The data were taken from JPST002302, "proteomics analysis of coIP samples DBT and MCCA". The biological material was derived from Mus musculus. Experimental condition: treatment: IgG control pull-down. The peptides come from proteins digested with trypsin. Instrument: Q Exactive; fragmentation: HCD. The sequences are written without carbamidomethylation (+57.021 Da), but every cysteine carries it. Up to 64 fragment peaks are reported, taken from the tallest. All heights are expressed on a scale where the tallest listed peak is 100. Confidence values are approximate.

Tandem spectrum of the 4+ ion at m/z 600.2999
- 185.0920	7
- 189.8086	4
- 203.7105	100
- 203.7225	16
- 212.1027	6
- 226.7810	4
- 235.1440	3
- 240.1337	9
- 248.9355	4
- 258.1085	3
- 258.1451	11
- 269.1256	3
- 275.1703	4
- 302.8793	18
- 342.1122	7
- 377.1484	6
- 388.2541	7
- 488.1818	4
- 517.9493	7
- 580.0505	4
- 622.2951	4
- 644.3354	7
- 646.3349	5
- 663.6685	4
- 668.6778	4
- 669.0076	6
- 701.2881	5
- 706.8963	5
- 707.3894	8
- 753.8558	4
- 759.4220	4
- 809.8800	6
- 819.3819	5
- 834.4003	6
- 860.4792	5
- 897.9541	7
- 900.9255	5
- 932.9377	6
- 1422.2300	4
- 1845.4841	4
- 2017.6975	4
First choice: QTM(ox)QVDEHARPQTTLEQ(deam)LQK
Conf.: 85%
Other contenders: something unlisted, 15%
PTMs: oxidation on M3 and deamidation on Q17
Precursor error: +4.6 ppm
Explained intensity: 23%
Backbone bonds with an ion: 8 of 19
Source protein: 3-ketoacyl-CoA thiolase, mitochondrial (Acaa2, Q8BWT1)
Location: 215-234
Species: Mus musculus
Precursor neutral mass: 2397.170 Da
Order not shown by the fragments: Q1-M3, Q4-V5, D6-H8, A9-T13, E16-Q17, Q19-K20
Identified fragments:
y2 275.1703
y3 388.2541
y5 646.3349
y6 759.4220
y7 860.4792
y12++ 707.3894
y15++ 897.9541
b3 377.1484
y2-NH3 258.1451
b2-H2O 212.1027
b4-NH3 488.1818
b6-H2O 701.2881
b16-NH3++ 932.9377